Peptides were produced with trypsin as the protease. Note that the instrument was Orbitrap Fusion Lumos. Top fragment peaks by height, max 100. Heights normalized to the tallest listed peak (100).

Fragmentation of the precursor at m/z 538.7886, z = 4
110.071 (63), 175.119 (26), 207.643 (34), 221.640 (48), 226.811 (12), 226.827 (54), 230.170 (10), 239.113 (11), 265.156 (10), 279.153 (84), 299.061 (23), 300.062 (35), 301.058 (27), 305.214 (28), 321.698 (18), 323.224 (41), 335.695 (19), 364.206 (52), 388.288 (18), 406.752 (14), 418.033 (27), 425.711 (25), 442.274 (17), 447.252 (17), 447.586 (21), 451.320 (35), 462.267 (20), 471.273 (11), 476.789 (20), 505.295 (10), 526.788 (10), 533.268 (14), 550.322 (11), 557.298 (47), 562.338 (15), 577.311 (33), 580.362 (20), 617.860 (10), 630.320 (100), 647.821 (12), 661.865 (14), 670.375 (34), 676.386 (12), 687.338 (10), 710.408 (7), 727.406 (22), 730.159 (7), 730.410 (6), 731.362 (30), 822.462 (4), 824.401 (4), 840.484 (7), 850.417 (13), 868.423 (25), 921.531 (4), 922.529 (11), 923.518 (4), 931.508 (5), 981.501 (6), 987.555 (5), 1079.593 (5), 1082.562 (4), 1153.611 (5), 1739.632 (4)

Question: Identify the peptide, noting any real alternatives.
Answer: (tmtpro)-HDLGLTETLHTPAGTER [0.99]

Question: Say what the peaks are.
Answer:
  175.119 y1
  533.268 y5
  630.320 y6
  731.362 y7
  868.423 y8
  981.501 y9
  1082.562 y10
  442.274 b1
  221.640 b1++
  557.298 b2
  279.153 b2++
  670.375 b3
  335.695 b3++
  727.406 b4
  364.206 b4++
  840.484 b5
  471.273 b6++
  850.417 y8-H2O
  425.711 y8-H2O++
  647.821 y12-H2O++
  923.518 b6-H2O
  462.267 b6-H2O++
  526.788 b7-H2O++
  1153.611 b8-H2O
  577.311 b8-H2O++
  239.113 internal HT
  110.071 imm(H)
  305.214 cleaved tag

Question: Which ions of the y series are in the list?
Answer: y1, y5, y6, y7, y8, y9 and y10.

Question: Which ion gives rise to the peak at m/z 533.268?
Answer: m/z 533.268 = y5; the last 5 residues (AGTER), charge 1+.

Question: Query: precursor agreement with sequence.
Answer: By calculation the m/z is 538.7884, which means an error of +0.4 ppm.

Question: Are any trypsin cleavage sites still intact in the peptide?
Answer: No missed sites.